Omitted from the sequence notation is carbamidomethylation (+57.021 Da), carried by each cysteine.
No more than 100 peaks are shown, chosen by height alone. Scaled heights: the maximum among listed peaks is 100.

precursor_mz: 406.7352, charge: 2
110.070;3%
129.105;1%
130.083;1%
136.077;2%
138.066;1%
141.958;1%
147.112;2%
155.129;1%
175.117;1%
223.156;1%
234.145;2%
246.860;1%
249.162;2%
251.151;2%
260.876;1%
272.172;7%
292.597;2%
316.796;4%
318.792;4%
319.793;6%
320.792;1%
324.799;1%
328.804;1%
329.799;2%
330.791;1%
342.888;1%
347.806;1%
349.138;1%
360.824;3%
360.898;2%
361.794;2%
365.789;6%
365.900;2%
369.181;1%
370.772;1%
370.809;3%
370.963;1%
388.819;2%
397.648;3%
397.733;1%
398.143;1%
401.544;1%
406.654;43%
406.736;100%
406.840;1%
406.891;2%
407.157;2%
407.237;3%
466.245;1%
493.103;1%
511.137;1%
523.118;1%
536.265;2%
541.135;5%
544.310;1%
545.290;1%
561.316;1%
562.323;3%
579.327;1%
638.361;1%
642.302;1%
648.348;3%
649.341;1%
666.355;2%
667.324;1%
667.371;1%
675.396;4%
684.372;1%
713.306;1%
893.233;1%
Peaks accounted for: y1 +K (147.112), y2 +S (234.145), y5 +QSI (562.323), y6 +L (675.396), b2 +HL (251.151), b4 +QS (466.245), b5 +I (579.327), b6 +S (666.355), y5-H2O (544.310), y5-NH3 (545.290), b5-H2O (561.316), b6-H2O (648.348), b6-NH3 (649.341), a2 (223.156), a6 (638.361), precursor-H2O(2+) (397.733), precursor(2+) (406.736), imm. H (110.070)
Candidates, best first:
* HLQSISK 98%
Monoisotopic mass: 811.4552 Da
Bond coverage: 5 of 6
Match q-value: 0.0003
Protein match: Calcyclin-binding protein (CEY00_Acc20764, A0A2R6QAG7)
Residues: 14-20
Taxon: Actinidia chinensis

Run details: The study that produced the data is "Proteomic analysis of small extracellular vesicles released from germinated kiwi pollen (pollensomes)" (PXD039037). The sample comes from Actinidia chinensis. Sample details: material: extracellular vesicles from pollen; treatment: germinated pollen; medium: germination medium (10% sucrose, boric acid, calcium nitrate). For digestion, trypsin was used. Source instrument: TripleTOF 6600.